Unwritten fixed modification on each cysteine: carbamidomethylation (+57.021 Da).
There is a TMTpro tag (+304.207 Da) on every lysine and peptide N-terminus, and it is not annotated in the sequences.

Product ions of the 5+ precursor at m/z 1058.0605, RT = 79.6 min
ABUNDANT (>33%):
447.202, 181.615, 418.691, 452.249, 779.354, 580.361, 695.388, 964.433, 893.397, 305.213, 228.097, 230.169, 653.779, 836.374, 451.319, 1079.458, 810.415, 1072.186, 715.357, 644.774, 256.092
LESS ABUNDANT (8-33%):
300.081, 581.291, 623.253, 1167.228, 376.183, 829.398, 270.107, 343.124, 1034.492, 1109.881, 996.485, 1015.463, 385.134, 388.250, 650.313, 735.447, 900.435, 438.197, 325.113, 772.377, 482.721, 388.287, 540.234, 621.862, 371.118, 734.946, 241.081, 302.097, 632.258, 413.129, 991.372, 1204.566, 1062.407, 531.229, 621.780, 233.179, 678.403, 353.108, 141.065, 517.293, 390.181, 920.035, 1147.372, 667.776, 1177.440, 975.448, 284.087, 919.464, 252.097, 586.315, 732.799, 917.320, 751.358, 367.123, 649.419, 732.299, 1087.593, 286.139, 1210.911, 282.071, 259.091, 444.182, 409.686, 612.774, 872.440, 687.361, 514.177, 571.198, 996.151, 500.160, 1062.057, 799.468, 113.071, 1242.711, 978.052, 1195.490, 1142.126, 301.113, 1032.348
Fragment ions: y_1 451.319 | y_2 580.361 | y_3 695.388 | y_4 810.415 | y_5 1242.711 | y_5^2 621.862 | y_6^2 678.403 | y_7^2 734.946 | y_8^2 799.468 | y_10^2 920.035 | b_1 452.249 | b_2 581.291 | b_6 991.372 | b_7 1062.407 | b_8 1177.440 | b_2-CH4SO 517.293 | b_3-H3PO4 650.313 | b_4-H3PO4 779.354 | b_5-H3PO4 836.374 | b_6-H3PO4 893.397 | b_7-H3PO4 964.433 | b_8-H3PO4 1079.458 | int(GDL) 286.139 | int(GGAD) 301.113 | int(ADD) 302.097 | int(DRGD) 444.182 | cleaved tag 305.213 | y_7^2 M+1 735.447
Rank 1: M[Oxidation]ES[Phospho]EGGADDS[Phospho]AEEGDLLDDDDNEDRGDDQLELIKDDEK
Assignment confidence: 90%
Theoretical neutral mass: 5285.2585 Da; Backbone bonds with an ion: 14 of 37; Neutral mass: 5285.266 Da; Stretches of unproven order: S3-G6, D9-D28, Q29-L30

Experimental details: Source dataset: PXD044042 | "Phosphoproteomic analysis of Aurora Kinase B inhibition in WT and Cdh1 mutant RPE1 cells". The sample material stems from Homo sapiens. Recorded for this sample: strain: RPE1; material: cells; tmt mix: wild type and Cdh1 mutant, barasertib and untreated. The peptides come from proteins digested with trypsin. Peptides were fragmented with HCD and the spectra were recorded on Orbitrap Eclipse.